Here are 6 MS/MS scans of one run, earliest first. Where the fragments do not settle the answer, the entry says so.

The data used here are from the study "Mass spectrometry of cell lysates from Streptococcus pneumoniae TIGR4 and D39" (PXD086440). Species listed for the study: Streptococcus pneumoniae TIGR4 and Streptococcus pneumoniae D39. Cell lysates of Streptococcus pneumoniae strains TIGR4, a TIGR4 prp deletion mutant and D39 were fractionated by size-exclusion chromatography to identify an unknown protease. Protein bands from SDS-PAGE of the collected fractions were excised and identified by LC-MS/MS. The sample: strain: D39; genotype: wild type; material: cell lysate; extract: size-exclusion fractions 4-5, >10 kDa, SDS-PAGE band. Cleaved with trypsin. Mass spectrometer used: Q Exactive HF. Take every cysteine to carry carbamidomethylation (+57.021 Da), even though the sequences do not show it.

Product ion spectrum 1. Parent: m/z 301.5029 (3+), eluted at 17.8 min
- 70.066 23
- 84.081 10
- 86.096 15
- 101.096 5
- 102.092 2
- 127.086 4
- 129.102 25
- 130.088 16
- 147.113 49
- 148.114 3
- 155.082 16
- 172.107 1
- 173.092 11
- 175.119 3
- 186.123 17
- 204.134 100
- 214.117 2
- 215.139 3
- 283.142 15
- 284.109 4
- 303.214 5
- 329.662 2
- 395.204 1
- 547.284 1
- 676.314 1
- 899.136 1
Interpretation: ILEEDKR
Est. probability: 90%
Fragment assignments: 175.119 [y_1+], 303.214 [y_2+], 547.284 [y_4+], 676.314 [y_5+], 395.204 [y_6++], 329.662 [y_5-H2O++], 84.081 [imm. K-NH3], 86.096 [imm. L/I]

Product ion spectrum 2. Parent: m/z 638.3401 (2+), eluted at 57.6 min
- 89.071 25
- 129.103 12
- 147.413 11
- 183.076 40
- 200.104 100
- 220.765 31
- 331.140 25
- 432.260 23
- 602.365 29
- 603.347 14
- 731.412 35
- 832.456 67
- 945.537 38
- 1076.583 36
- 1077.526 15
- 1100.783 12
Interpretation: AQMLTEGIVASR
Est. probability: 99%
Fragment assignments: 432.260 [y_4+], 602.365 [y_6+], 731.412 [y_7+], 832.456 [y_8+], 945.537 [y_9+], 1076.583 [y_10+], 200.104 [b_2+], 331.140 [b_3+], 183.076 [b_2-NH3+]

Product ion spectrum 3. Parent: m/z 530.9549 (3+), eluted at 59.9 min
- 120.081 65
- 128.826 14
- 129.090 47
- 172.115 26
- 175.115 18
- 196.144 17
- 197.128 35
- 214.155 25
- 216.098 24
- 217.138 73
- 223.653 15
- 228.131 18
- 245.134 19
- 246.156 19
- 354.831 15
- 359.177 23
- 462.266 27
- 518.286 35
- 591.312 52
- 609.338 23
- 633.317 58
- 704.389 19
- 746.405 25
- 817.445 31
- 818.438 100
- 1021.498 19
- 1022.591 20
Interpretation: QILSQGFALDGKGEK
Est. probability: 90%
Fragment assignments: 518.286 [y_5+], 633.317 [y_6+], 746.405 [y_7+], 817.445 [y_8+], 609.338 [b_6-H2O+], 214.155 [a_2+], 120.081 [imm. F]
Apparently also in the isolation window: MINIESVTR, 2+, precursor 531.78. Ions: 245.134 [b_2+], 359.177 [b_3+], 462.266 [y_4+], 591.312 [y_5+], 704.389 [y_6+], 818.438 [y_7+]

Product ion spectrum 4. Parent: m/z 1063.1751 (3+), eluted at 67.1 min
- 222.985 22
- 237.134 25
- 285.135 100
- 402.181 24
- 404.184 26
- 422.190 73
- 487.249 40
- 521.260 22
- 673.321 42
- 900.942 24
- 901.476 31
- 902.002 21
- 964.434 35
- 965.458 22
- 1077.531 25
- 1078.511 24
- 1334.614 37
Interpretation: FHHVSTDEVYGDLPLREDLPGHGEGPGEK
Est. probability: 90%
Fragment assignments: 487.249 [y_5+], 673.321 [y_7+], 964.434 [y_10+], 1077.531 [y_11+], 285.135 [b_2+], 422.190 [b_3+], 521.260 [b_4+], 404.184 [b_3-H2O+], 237.134 [internal HV]

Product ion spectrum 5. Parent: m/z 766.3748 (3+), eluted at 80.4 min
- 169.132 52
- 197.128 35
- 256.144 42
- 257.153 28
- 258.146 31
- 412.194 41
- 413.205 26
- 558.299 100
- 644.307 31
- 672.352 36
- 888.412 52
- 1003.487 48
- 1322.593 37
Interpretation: ASSTVSFPVVGYVDSENPWQK
Est. probability: 60%
Close rivals: something else (40%)
Fragment assignments: 558.299 [y_4+], 672.352 [y_5+], 888.412 [y_7+], 1322.593 [y_11+], 258.146 [y_2-NH3+], 169.132 [internal PV-CO], 197.128 [internal PV]

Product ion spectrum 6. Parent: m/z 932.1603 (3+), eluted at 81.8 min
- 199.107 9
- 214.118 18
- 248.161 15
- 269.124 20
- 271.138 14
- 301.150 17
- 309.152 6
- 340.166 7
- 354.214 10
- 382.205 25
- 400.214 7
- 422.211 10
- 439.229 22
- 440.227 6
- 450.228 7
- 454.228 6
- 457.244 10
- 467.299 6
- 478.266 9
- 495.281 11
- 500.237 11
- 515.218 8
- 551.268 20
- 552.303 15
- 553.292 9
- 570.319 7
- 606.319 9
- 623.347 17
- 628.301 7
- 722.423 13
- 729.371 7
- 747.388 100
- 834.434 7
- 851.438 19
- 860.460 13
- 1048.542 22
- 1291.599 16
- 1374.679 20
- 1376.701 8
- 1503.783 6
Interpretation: SVNVGLPGNLLQVEPTQGMIPVTSDTK
Est. probability: 90%
Fragment assignments: 248.161 [y_2+], 450.228 [y_4+], 551.268 [y_5+], 747.388 [y_7+], 860.460 [y_8+], 1048.542 [y_10+], 1374.679 [y_13+], 301.150 [b_3+], 400.214 [b_4+], 457.244 [b_5+], 570.319 [b_6+], 729.371 [y_7-H2O+], 382.205 [b_4-H2O+], 439.229 [b_5-H2O+], 552.303 [b_6-H2O+], 553.292 [b_6-NH3+], 199.107 [internal PT], 214.118 [internal VN], 269.124 [internal PGN], 271.138 [internal NVG], 454.228 [internal QVEP], 500.237 [internal PVTSD], 623.347 [internal PGNLLQ]